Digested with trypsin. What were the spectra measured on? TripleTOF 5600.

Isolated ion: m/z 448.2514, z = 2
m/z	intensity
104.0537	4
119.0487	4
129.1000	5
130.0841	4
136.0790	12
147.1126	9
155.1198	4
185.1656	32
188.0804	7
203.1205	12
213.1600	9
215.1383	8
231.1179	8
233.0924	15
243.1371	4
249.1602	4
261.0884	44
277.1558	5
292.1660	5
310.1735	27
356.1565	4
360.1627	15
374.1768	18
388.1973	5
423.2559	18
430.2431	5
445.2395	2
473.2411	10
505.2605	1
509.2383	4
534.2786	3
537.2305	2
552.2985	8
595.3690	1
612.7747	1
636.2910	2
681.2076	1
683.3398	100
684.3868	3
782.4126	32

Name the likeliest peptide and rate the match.
1. IVMELYK (prob. 0.99)

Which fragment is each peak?
104.0537 = immonium M | 129.1000 = y1-H2O | 130.0841 = y1-NH3 | 147.1126 = y1 | 185.1656 = a2 | 213.1600 = b2 | 233.0924 = int ME-CO | 249.1602 = int LY-CO | 261.0884 = int ME | 277.1558 = int LY | 292.1660 = y2-H2O | 310.1735 = y2 | 423.2559 = y3 | 473.2411 = b4 | 552.2985 = y4 | 683.3398 = y5 | 782.4126 = y6

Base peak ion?
That's y5 at m/z 683.3398, in other words the last 5 residues (MELYK), charge 1+.

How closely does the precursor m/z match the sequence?
The calculated value is m/z 448.2515, and the resulting error is -0.3 ppm.

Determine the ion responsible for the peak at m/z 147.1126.
Ion: y1. m/z: 147.1126. Corresponds to the last residue (K), charge 1+.